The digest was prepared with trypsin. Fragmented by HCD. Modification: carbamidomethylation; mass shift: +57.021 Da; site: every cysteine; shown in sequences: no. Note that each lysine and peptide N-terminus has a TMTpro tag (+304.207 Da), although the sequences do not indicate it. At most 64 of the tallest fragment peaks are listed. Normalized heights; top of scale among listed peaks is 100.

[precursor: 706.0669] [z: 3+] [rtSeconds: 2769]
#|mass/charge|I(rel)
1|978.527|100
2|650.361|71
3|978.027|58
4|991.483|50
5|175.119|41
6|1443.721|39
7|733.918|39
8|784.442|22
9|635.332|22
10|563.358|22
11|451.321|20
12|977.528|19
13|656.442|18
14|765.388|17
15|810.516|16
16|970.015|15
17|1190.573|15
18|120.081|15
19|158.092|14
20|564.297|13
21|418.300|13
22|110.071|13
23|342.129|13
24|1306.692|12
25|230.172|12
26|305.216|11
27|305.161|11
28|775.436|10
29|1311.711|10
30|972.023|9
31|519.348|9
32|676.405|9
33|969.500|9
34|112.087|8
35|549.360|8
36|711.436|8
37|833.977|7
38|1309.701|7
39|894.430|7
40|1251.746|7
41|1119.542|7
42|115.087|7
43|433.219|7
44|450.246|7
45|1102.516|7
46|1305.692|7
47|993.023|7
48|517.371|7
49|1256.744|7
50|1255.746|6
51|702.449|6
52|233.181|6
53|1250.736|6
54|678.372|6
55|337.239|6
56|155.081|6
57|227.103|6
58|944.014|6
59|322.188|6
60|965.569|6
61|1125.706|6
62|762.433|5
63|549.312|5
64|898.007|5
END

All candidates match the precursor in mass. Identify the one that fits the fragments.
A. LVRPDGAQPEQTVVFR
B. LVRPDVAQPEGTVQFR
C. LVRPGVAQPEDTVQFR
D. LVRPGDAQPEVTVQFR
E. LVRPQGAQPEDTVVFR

Result: C, LVRPGVAQPEDTVQFR. Compare the matched b and y ions: 7 for A, 13 for B, 21 for C, 13 for D and 9 for E.

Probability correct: 0.99
Peaks accounted for:
112.087 immonium R-NH3
120.081 immonium F
155.081 int. PG
158.092 y1-NH3
175.119 y1
227.103 int. PE
305.161 y2-NH3
305.216 whole tag
322.188 y2
337.239 b3²⁺
342.129 int. PED
418.300 b1
433.219 y3-NH3
450.246 y3
517.371 b2
549.312 y4
563.358 b8²⁺
650.361 y5
656.442 b3-NH3
676.405 b10²⁺
733.918 b11²⁺
765.388 y6
775.436 b12-H2O²⁺
784.442 b12²⁺
810.516 b5-NH3
833.977 b13²⁺
894.430 y7
898.007 b14²⁺
991.483 y8
1102.516 y9-NH3
1119.542 y9
1125.706 b8
1190.573 y10
1443.721 y13